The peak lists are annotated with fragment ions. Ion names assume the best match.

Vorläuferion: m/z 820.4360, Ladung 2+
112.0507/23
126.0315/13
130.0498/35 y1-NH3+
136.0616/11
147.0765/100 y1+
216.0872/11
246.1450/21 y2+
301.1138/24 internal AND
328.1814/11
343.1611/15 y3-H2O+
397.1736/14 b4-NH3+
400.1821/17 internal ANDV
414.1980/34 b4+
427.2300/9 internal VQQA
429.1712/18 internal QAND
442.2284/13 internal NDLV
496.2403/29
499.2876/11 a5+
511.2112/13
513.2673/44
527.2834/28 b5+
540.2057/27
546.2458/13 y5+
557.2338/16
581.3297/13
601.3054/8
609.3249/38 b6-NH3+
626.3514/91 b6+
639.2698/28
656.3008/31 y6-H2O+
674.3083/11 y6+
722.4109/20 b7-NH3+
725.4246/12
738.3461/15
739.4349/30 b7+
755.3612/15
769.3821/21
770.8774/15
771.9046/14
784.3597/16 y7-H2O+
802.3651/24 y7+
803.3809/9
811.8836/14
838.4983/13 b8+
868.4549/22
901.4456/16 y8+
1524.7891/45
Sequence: IANDLVIVQQANDVQ
Est. probability: 0.99
Alternative assignments: -
Modifications: none
Error: -0.2 ppm
Bonds covered: 9 of 14
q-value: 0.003
Protein: Uncharacterized protein (A0A913WWE5)
Peptide ends: one end was not made by the enzyme
Order not fixed by the main ion series: I1-D4, A11-D13

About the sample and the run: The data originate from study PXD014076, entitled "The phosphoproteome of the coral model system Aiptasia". Sample origin: Exaiptasia diaphana. Sample conditions: material: whole anemones; extract: TiO2 phosphopeptide enrichment after high pH fractionation. Protease: trypsin. Charge deconvolution was applied to those fragments whose charge was readable.